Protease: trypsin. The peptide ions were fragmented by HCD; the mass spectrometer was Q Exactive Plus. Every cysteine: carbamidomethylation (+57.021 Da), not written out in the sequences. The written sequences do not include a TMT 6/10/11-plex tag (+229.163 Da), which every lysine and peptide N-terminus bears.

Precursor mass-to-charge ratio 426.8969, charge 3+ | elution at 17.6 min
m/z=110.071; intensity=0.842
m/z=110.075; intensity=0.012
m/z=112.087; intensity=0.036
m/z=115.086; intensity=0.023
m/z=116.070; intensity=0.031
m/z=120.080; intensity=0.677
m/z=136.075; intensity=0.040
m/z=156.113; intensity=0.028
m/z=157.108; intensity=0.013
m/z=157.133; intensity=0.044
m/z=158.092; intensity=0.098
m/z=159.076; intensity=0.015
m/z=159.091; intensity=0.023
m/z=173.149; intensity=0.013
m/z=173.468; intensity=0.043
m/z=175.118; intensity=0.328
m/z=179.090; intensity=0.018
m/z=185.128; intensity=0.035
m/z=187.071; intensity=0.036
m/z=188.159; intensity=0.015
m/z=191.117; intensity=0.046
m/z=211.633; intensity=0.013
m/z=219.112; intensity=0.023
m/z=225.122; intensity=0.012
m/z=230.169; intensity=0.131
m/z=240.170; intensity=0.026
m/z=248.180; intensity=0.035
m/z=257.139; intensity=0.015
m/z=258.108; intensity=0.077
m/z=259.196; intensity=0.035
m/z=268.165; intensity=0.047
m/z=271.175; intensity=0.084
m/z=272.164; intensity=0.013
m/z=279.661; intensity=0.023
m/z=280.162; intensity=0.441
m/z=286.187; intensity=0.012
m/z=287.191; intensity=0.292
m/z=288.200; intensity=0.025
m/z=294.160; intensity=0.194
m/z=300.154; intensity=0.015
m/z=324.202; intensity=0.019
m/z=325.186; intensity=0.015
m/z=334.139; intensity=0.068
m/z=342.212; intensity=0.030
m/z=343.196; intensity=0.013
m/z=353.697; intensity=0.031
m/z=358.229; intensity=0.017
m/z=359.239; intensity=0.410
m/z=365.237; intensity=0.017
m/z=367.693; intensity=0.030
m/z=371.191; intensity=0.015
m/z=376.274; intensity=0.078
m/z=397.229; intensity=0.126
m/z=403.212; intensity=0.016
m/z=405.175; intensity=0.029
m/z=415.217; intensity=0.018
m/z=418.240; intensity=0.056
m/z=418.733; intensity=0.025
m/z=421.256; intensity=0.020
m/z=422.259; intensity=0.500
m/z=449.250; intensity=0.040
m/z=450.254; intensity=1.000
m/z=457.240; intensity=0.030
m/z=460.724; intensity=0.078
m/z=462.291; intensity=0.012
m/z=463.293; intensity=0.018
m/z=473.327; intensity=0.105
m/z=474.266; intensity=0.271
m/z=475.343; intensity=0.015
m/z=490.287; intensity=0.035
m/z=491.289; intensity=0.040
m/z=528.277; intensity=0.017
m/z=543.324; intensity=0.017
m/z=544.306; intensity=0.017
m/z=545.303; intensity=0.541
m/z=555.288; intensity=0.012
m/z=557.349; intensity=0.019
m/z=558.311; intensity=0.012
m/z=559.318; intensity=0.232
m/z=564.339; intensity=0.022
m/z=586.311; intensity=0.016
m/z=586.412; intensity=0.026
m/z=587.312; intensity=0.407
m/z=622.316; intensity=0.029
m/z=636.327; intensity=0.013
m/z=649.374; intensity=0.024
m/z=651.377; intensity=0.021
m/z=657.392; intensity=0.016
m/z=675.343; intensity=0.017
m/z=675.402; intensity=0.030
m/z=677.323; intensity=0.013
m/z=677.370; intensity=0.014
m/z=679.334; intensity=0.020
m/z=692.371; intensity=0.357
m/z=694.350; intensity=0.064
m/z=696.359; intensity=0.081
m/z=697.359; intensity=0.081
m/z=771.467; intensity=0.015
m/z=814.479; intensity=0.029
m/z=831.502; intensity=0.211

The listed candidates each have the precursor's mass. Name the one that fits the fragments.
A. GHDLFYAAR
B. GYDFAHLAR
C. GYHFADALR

Final answer: C, GYHFADALR.

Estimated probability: 99%
Peak labels: 110.071 = Imm-H; 112.087 = Imm-R-NH3; 120.080 = Imm-F; 136.075 = Imm-Y; 157.108 = y1-H2O+; 157.133 = internal AL-CO; 158.092 = y1-NH3+; 159.076 = internal AD-CO; 175.118 = y1+; 185.128 = internal AL; 187.071 = internal AD; 191.117 = internal FA-CO; 219.112 = internal FA; 230.169 = tag ion; 258.108 = internal ADA; 259.196 = a1+; 271.175 = y2-NH3+; 287.191 = b1+; 288.200 = y2+; 294.160 = b3++; 300.154 = internal DAL; 334.139 = internal FAD; 342.212 = y3-NH3+; 359.239 = y3+; 367.693 = b4++; 371.191 = internal ADAL; 403.212 = b5++; 405.175 = internal FADA; 415.217 = y7++; 422.259 = a2+; 450.254 = b2+; 457.240 = y4-NH3+; 460.724 = b6++; 474.266 = y4+; 528.277 = y5-NH3+; 545.303 = y5+; 559.318 = a3+; 587.312 = b3+; 675.343 = y6-NH3+; 692.371 = y6+